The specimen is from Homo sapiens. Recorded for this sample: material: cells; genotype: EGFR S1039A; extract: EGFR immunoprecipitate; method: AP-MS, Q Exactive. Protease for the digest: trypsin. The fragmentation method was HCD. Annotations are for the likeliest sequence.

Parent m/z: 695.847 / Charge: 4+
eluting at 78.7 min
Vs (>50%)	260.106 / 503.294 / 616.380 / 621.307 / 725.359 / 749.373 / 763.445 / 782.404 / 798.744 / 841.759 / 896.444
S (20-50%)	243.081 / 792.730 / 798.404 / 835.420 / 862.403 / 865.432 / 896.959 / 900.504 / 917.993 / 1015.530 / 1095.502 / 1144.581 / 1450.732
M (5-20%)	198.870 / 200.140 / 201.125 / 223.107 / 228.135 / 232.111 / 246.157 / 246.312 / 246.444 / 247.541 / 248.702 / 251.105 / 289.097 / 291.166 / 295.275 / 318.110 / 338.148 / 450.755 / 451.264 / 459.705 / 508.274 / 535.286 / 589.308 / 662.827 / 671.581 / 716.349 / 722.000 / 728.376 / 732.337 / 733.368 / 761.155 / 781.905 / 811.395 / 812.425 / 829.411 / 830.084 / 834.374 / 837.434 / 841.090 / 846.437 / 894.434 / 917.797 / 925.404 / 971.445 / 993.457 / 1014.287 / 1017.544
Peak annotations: 503.294 y4, 616.380 y5, 763.445 y6, 900.504 y7, 450.755 y7++, 1015.530 y8, 508.274 y8++, 1144.581 y9, 725.359 y12++, 781.905 y13++, 846.437 y14++, 896.959 y15++, 1017.544 y17++, 798.404 y21+++, 841.090 y22+++, 894.434 y23+++, 260.106 b2, 716.349 y12-H2O++, 837.434 y14-H2O++, 971.445 b9-NH3, 232.111 a2, 201.125 internal LS, 289.097 internal C[+57.0215]Q, 798.744 y21+++ iso1
Peptide: VC[+57.0215]QGTSNKLTQ[+0.9840]LGTFEDHFLSLQR (tentative, 55%); alternatively VC[+57.0215]QGTSN[+0.9840]KLTQLGTFEDHFLSLQR (speculative, 25%); alternatively VC[+57.0215]Q[+0.9840]GTSNKLTQLGTFEDHFLSLQR (speculative, 20%)
Protein match: Epidermal growth factor receptor (EGFR, P00533) | Position in protein: 30-53 | Species: Homo sapiens